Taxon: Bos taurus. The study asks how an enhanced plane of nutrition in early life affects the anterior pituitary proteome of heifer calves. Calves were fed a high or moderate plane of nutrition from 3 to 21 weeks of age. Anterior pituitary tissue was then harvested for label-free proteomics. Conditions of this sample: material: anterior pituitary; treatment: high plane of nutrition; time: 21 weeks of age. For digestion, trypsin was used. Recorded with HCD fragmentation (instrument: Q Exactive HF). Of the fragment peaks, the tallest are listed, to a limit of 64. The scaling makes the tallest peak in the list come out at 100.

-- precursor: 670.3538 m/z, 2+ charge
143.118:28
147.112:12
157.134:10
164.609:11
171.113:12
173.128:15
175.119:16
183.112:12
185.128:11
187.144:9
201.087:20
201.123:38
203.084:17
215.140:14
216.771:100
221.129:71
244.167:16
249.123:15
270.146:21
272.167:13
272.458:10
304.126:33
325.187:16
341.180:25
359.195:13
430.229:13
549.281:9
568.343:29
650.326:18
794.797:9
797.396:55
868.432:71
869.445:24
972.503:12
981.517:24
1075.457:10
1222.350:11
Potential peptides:
- LSSAIAFTYNPR (99%)
Formula: C61H94N16O18 | Calculated mass: 1338.6932 Da | Precursor mass error: -0.1 ppm | Explained intensity: 38% | From protein: Lipopolysaccharide-responsive and beige-like anchor protein (LRBA, A0A3Q1MGD3) | Protein's organism: Bos taurus
Annotation: 868.432 y7, 797.396 y6, 201.123 b2, 341.180 b4-H2O, 981.517 y8, 270.146 b3-H2O, 650.326 y5, 175.119 y1, 173.128 a2, 359.195 b4, 183.112 b2-H2O, 549.281 y4